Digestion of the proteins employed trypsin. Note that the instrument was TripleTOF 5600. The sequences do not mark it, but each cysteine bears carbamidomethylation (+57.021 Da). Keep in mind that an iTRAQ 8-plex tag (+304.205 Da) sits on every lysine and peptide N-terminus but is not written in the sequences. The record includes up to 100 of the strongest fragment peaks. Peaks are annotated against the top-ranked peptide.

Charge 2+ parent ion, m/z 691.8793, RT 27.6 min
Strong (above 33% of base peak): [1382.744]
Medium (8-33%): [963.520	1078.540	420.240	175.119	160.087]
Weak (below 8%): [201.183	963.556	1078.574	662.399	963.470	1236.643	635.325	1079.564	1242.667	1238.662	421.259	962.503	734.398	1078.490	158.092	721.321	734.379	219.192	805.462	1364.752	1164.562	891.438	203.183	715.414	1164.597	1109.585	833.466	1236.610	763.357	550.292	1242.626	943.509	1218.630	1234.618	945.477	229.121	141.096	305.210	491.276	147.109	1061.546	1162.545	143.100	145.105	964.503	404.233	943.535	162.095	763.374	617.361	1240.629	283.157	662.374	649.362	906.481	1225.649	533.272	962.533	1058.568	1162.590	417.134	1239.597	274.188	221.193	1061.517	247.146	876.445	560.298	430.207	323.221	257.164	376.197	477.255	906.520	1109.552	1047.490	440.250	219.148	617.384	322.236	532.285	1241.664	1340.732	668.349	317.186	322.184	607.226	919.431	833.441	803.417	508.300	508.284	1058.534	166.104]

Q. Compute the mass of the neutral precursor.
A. The m/z less the proton mass (1.00728), all multiplied by 2, is 1381.744 Da.

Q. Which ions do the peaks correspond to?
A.
mz,ion
175.119,y1 +R
274.188,y2 +V
421.259,y3 +F
550.292,y4 +E
649.362,y5 +V
805.462,y7 +GV
906.520,y8 +T
963.520,y9 +G
420.240,b1 +D
477.255,b2 +G
635.325,b4 +TG
734.398,b5 +V
833.466,b6 +V
962.503,b7 +E
1109.585,b8 +F
158.092,y1-NH3
257.164,y2-NH3
404.233,y3-NH3
532.285,y4-H2O
533.272,y4-NH3
560.298,b3-H2O
305.210,whole tag

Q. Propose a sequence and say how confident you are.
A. DGTGVVEFVR (99%)

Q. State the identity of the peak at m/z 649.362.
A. Identity of m/z 649.362: y5 - the last 5 residues (VEFVR), charge 1+.